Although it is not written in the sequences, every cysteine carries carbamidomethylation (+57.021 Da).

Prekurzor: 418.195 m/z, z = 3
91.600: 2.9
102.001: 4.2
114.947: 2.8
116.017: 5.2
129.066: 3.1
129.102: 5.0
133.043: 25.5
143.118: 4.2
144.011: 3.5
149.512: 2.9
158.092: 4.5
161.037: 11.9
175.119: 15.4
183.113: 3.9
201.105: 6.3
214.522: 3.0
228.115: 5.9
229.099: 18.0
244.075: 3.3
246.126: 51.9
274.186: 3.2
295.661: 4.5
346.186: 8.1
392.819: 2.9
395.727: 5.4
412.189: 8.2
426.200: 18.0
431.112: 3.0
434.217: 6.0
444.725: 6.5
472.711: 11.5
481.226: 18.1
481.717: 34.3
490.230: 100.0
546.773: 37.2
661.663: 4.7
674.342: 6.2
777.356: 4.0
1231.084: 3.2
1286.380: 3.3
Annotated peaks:
175.12	y1 +R
274.19	y2 +V
434.22	y3 +C
295.66	y4++ +R
346.19	y5++ +T
426.20	y6++ +C
490.23	y7++ +Q
546.77	y8++ +I
158.09	y1-NH3
674.34	y5-NH3
481.23	y7-H2O++
481.72	y7-NH3++
133.04	a1
246.13	a2
412.19	p-H2O+++
What it could be:
1. CIQCTRCVR 0.99
Formula: C47H85N19O15S3 | Explained intensity: 72% | Cleavages seen: 8 of 8 | Measured neutral mass: 1251.563 Da

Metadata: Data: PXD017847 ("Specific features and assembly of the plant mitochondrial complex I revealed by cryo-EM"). Taxonomy: Brassica oleracea var. botrytis. Instrument used: Q Exactive.